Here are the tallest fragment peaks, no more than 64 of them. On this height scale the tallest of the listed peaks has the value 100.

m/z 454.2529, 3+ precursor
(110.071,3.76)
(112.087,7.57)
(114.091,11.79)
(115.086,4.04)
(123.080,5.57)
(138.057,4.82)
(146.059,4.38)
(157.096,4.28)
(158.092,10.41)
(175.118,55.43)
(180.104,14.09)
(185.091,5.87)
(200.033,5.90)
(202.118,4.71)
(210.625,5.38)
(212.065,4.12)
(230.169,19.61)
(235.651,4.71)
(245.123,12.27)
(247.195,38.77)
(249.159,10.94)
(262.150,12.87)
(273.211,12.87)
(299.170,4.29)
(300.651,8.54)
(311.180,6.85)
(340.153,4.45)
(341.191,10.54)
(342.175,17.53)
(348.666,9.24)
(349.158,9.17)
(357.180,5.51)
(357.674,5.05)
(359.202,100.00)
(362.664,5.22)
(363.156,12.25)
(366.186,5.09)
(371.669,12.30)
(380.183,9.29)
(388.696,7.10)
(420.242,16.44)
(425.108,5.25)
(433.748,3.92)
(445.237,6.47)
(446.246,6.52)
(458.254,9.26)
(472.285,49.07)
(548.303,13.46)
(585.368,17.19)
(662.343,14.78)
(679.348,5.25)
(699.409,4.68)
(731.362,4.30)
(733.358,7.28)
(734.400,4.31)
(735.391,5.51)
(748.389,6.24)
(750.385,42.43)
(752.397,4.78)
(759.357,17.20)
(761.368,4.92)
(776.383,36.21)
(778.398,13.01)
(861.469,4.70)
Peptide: (+229.16)-W(+3.99)QNNLLPSR, probability 90%
Modifications: a TMT 6/10/11-plex tag on the N-terminus and oxidation to kynurenine on W1; Formula: C57[13C]4H98N17[15N]O17; Theoretical neutral mass: 1359.7462 Da; Precursor mass error: -6.8 ppm; Matched intensity: 56%; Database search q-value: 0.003; Protein match: Small ribosomal subunit protein uS8 (Rps15a, P62245); Residues: 89-97; Species: Mus musculus; Observed mass: 1359.737 Da
Assigned peaks: y1 = 175.118 | y2 = 262.150 | y3 = 359.202 | y3++ = 180.104 | y4 = 472.285 | y5 = 585.368 | y6 = 699.409 | b1 = 420.242 | b2 = 548.303 | b3 = 662.343 | b4 = 776.383 | y1-NH3 = 158.092 | y2-NH3 = 245.123 | y3-H2O = 341.191 | y3-NH3 = 342.175 | b4-NH3 = 759.357 | a4 = 748.389 | PS-CO internal = 157.096 | PS internal = 185.091 | Imm-R-NH3 = 112.087 | intact tag = 230.169

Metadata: Species sampled: Mus musculus. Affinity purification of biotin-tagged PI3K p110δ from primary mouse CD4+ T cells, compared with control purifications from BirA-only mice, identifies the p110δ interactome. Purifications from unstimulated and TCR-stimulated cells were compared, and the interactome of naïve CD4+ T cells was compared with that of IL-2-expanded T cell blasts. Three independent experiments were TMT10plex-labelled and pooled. Protein cleavage by trypsin. Instrument: Q Exactive Plus (fragmentation by HCD).